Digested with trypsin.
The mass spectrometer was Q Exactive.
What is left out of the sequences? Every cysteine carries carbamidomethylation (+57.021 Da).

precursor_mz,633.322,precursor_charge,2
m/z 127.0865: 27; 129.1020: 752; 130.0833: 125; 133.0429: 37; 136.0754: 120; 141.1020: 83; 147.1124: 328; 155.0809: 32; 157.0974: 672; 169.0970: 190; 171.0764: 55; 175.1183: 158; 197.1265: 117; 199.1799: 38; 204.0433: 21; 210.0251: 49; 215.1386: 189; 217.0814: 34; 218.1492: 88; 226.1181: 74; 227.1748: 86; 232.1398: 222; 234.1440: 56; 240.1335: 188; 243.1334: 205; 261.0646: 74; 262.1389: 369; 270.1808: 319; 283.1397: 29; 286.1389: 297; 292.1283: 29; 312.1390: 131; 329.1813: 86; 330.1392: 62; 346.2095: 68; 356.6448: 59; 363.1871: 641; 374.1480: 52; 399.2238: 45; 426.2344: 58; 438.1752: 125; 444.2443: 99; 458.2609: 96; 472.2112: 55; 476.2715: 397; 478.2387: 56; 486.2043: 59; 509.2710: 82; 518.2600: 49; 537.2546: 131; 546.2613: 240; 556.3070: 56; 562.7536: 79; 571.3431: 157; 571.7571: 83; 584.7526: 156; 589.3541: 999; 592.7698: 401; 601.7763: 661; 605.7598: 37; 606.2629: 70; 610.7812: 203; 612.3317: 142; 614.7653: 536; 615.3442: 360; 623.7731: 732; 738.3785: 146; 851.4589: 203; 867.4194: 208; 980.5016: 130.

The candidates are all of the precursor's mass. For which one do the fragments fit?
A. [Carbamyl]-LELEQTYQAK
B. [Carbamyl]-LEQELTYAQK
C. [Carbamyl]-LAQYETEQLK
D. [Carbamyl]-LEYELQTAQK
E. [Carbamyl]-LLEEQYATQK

The answer is [Carbamyl]-LELEQTYQAK, option A. Per candidate, the matched b and y ions number 10 for A, 6 for B, 2 for C, 5 for D and 6 for E.

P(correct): 90%
Assigned peaks: a(1) = 129.1020, immonium Y = 136.0754, y(1) = 147.1124, b(1) = 157.0974, y(2) = 218.1492, b(2) = 286.1389, y(3)-17 = 329.1813, y(3) = 346.2095, b(3) = 399.2238, y(4) = 509.2710, y(6) = 738.3785, y(7) = 867.4194, y(8) = 980.5016